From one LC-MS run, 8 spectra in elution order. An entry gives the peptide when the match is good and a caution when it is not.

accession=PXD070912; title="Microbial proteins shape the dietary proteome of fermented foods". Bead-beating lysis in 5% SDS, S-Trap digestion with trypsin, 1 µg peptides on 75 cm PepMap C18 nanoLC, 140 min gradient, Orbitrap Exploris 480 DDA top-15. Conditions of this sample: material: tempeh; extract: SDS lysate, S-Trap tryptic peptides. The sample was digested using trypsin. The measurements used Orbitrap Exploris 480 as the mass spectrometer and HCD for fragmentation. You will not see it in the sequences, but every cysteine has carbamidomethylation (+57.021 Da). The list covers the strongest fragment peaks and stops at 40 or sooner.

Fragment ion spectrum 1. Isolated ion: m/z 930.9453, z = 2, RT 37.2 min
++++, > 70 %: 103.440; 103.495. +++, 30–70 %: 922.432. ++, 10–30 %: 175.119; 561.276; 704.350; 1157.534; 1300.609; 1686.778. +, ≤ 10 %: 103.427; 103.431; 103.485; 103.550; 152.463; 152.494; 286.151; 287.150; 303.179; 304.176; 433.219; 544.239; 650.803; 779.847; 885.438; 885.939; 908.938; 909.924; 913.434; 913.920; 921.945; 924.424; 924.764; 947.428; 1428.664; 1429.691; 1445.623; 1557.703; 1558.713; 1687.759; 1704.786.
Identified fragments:
  175.119 y1
  286.151 y2-NH3
  287.150 b2-NH3
  303.179 y2
  304.176 b2
  433.219 b3
  561.276 b4
  650.803 y10^2
  704.350 y5
  779.847 b12^2
  921.945 prec-H2O^2
  922.432 prec-NH3^2
  947.428 y7
  1157.534 b9
  1300.609 y10
  1428.664 y11
  1445.623 b11
  1557.703 y12
  1558.713 b12
  1686.778 b13
Sequences that fit:
1) FREQPQQNECQIQR (confidence 0.99)
Chemical formula: C76H121N27O26S
Cleavages seen: 8 of 13
Termini: one end was not made by the enzyme

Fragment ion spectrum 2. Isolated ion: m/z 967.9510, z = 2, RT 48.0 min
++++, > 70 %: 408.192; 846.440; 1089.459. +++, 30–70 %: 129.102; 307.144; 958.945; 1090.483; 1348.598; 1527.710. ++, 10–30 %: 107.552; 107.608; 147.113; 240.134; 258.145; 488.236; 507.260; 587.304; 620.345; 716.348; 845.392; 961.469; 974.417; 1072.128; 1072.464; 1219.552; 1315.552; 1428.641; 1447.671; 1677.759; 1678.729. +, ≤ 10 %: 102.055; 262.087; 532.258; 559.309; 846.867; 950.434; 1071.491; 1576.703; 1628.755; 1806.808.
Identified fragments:
  102.055 imm(E)
  129.102 y1-H2O
  147.113 y1
  240.134 b2-H2O
  258.145 b2
  262.087 int. TC
  307.144 y2
  408.192 y3
  488.236 b4
  507.260 y4
  559.309 a5
  587.304 b5
  620.345 y5
  716.348 b6
  845.392 b7
  846.440 y7
  958.945 prec-H2O^2
  961.469 y8
  1089.459 b9
  1219.552 y10
  1315.552 b11
  1348.598 y11
  1428.641 b12
  1447.671 y12
  1527.710 b13
  1576.703 y13
  1628.755 b14
  1677.759 y14
  1806.808 y15
Sequences that fit:
1) KETEVEEEDPELVTCK (confidence 0.99)
Chemical formula: C80H131N19O34S
Cleavages seen: 14 of 15
Termini: one end was not made by the enzyme

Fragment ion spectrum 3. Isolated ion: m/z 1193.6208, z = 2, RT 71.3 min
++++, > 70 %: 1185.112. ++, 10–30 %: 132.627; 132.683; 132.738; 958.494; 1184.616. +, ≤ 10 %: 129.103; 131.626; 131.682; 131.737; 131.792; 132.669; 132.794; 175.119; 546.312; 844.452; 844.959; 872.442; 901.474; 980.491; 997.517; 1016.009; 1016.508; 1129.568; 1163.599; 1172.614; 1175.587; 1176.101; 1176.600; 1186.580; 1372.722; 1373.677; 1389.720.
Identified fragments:
  175.119 y1
  546.312 y4
  844.452 y14^2
  844.959 y14^2 iso1
  901.474 y15^2
  958.494 y16^2
  980.491 y8-NH3
  997.517 y8
  1016.009 y17^2
  1016.508 y17^2 iso1
  1184.616 prec-H2O^2
  1185.112 prec-NH3^2
  1389.720 b12
Sequences that fit:
1) QVKN(+0.98)NNPFSFLVPPQESQRR (confidence 0.85)
Chemical formula: C105H164N32O32
Cleavages seen: 7 of 19

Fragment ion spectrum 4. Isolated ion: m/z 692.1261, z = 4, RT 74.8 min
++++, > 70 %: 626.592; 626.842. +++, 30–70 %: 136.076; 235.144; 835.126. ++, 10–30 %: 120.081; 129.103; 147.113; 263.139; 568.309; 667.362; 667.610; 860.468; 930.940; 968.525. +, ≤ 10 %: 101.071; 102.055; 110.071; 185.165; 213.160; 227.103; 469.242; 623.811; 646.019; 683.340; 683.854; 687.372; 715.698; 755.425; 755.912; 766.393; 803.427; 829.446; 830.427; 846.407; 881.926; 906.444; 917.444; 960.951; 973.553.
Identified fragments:
  102.055 imm(E)
  110.071 imm(H)
  129.103 y1-H2O
  136.076 imm(Y)
  147.113 y1
  235.144 a2
  263.139 b2
  469.242 int. PENK
  568.309 int. PENKV
  626.592 y23^4
  626.842 y23^4 iso1
  646.019 y18^3
  667.362 y24^4
  667.610 y24^4 iso1
  755.425 y14^2
  830.427 b7
  835.126 y23^3
  860.468 y8
  968.525 y18^2
  973.553 y9
Sequences that fit:
1) VYPENKVPSLEHN(+0.98)GKVLGESLDLVK (confidence 0.80)

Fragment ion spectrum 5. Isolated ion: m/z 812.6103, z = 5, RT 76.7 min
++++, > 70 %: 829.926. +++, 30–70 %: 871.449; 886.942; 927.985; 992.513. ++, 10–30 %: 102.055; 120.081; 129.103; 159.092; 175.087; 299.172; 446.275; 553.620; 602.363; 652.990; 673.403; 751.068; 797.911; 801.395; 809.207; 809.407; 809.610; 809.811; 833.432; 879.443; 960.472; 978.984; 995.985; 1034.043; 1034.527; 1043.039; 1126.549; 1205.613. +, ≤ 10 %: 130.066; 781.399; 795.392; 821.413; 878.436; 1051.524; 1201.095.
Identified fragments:
  102.055 imm(E)
  120.081 imm(F)
  159.092 imm(W)
  299.172 b3
  446.275 y4
  602.363 y6
  673.403 y7
  781.399 y14^2
  797.911 b15^2
  809.207 prec-NH3^5
  809.407 prec-NH3^5 iso1
  809.610 prec-NH3^5 iso2
  809.811 prec-NH3^5 iso3
  833.432 y8
  871.449 b16^2
  927.985 b17^2
  992.513 b18^2
  1034.527 b19-NH3^2
  1043.039 b19^2
  1205.613 y11
Sequences that fit:
1) LNALKPDNRIESEGGFIETWNLNNKPFQCAGVALSR (confidence 0.40)

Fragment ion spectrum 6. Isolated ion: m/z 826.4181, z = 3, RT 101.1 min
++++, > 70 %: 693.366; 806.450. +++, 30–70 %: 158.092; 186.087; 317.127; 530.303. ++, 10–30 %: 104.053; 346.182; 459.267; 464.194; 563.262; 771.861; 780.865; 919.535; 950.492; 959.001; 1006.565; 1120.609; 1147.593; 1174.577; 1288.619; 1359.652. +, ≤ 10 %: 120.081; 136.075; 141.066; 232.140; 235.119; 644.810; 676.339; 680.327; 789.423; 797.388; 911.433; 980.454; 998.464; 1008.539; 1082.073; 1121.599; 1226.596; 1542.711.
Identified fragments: nothing assigned
Sequences that fit: no peptide assigned

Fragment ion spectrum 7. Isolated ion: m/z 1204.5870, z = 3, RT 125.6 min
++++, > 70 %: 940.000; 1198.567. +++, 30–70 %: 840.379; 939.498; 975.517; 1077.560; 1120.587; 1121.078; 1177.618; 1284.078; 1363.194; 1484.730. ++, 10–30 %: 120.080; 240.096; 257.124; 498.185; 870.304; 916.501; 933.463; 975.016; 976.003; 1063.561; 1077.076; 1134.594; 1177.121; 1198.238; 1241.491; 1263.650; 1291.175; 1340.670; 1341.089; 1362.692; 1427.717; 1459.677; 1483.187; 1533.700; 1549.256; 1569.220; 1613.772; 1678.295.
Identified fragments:
  120.080 imm(F)
  240.096 b2-NH3
  257.124 b2
  498.185 b4-NH3
  870.304 b7-NH3
  916.501 y8
  939.498 y16^2
  940.000 y16^2 iso1
  975.016 y17^2
  975.517 y17^2 iso1
  1063.561 y9
  1077.076 y19^2
  1120.587 y20^2
  1134.594 y10
  1177.121 y21^2
  1177.618 y21^2 iso1
  1198.567 prec-H2O^3
  1241.491 b11-H2O
  1263.650 y11
  1291.175 y23^2
  1363.194 y25^2
  1427.717 y26^2
  1484.730 y27^2
  1549.256 y28^2
  1613.772 y29^2
  1678.295 y30^2
Sequences that fit:
1) QQEEENEGSN(+0.98)ILSGFAPEFLKEAFGVNMQIVR (confidence 0.80)

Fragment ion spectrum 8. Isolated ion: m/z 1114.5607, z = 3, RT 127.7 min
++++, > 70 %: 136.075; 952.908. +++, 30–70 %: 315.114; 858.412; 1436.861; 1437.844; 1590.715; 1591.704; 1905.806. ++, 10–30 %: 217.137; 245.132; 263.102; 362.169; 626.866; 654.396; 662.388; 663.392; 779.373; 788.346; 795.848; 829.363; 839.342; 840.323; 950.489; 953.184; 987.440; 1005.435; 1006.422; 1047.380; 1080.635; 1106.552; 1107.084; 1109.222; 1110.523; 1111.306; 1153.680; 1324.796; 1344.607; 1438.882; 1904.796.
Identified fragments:
  217.137 a2
  245.132 b2
  315.114 int. PGC
  626.866 b13^2
  662.388 b14^2
  795.848 y13^2
  858.412 y7
  952.908 y16^2
  987.440 y8
  1153.680 b12
  1436.861 b15
  1590.715 y13
  1904.796 y16
  1905.806 y16 iso1
Sequences that fit:
1) MIIIAQGKGALGVAIPGCPETFEEPQEQSNR as its M+1 isotope (confidence 0.90)
Chemical formula: C144H234N40O47S2
Cleavages seen: 8 of 30